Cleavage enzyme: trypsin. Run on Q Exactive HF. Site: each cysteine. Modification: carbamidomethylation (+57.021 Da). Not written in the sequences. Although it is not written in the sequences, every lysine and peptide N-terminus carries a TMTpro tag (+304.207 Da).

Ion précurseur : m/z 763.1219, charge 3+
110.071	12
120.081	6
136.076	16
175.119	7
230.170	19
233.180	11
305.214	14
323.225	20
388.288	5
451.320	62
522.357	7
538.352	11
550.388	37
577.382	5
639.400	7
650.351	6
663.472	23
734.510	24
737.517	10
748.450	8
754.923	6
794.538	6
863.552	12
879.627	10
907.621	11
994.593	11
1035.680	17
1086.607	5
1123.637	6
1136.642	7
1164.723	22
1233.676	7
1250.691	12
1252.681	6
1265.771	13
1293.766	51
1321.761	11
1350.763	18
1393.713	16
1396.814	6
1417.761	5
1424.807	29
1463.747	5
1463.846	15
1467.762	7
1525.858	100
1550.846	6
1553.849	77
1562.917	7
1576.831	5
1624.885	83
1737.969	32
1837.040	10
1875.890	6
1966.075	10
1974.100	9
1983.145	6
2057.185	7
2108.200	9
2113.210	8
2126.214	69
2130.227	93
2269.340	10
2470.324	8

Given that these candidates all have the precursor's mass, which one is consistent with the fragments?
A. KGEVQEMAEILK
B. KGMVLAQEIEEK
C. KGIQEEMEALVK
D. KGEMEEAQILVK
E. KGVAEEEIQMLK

Answer: C

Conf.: 99%
Peaks accounted for:
m/z 305.214: intact tag
m/z 451.320: y1
m/z 550.388: y2
m/z 663.472: y3
m/z 734.510: y4
m/z 737.517: b1
m/z 794.538: b2
m/z 863.552: y5
m/z 879.627: a3
m/z 907.621: b3
m/z 994.593: y6
m/z 1035.680: b4
m/z 1123.637: y7
m/z 1164.723: b5
m/z 1252.681: y8
m/z 1265.771: a6
m/z 1293.766: b6
m/z 1396.814: a7
m/z 1424.807: b7
m/z 1525.858: a8
m/z 1550.846: y11
m/z 1553.849: b8
m/z 1624.885: b9
m/z 1737.969: b10
m/z 1837.040: b11